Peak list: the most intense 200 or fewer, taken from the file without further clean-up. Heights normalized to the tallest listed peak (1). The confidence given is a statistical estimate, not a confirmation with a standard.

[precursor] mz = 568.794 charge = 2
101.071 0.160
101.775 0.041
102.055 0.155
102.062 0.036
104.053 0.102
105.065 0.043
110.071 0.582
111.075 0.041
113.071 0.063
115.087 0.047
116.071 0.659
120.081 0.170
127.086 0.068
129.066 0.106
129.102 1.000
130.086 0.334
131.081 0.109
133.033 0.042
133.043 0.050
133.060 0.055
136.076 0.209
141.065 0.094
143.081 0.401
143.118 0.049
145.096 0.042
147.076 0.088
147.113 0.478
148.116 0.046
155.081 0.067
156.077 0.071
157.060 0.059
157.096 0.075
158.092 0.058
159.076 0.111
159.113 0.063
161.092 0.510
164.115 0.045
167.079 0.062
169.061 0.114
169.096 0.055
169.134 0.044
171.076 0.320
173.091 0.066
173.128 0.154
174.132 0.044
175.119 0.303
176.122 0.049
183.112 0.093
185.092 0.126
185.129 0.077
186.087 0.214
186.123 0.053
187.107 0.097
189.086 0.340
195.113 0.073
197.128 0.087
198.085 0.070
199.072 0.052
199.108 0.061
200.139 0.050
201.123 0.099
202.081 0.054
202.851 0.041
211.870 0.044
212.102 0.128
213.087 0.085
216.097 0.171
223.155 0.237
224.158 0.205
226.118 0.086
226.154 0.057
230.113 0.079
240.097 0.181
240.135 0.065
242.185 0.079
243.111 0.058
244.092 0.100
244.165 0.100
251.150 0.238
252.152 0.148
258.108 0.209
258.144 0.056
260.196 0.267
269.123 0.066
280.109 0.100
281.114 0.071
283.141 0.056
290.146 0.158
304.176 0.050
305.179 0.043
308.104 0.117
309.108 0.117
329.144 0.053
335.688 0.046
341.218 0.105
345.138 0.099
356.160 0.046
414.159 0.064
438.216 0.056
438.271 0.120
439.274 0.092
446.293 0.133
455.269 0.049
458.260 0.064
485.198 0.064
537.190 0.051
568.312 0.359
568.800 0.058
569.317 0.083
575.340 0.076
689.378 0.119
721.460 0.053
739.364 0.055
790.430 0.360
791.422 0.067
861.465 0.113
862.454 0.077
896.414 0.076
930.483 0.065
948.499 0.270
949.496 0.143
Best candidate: STSATNESVLK, secure, 99%
Mods: none
Formula: C46H81N13O20
Calculated monoisotopic mass: 1135.5721 Da
Measured neutral mass: 1135.573 Da
Order not fixed by the main ion series: S1-T2, S8-V9
Annotation:
  129.10 y1-H2O
  161.09 a2
  147.11 y1
  790.43 y7
  189.09 b2
  130.09 y1-NH3
  171.08 b2-H2O
  948.50 y9
  260.20 y2
  258.11 b3-H2O
  102.06 imm(E)
  949.50 y9 13C
  446.29 y4
  689.38 y6
  861.47 y8
  345.14 internal TNE
  242.19 y2-H2O
  575.34 y5
  930.48 y9-H2O
  329.14 b4-H2O
  148.12 y1 13C

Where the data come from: Species: Arabidopsis thaliana. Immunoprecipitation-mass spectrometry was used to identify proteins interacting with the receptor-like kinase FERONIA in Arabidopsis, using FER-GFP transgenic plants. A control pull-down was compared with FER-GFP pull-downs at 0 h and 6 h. The digest was prepared with trypsin. The mass spectrometer used was Q Exactive Plus, with HCD as the fragmentation method.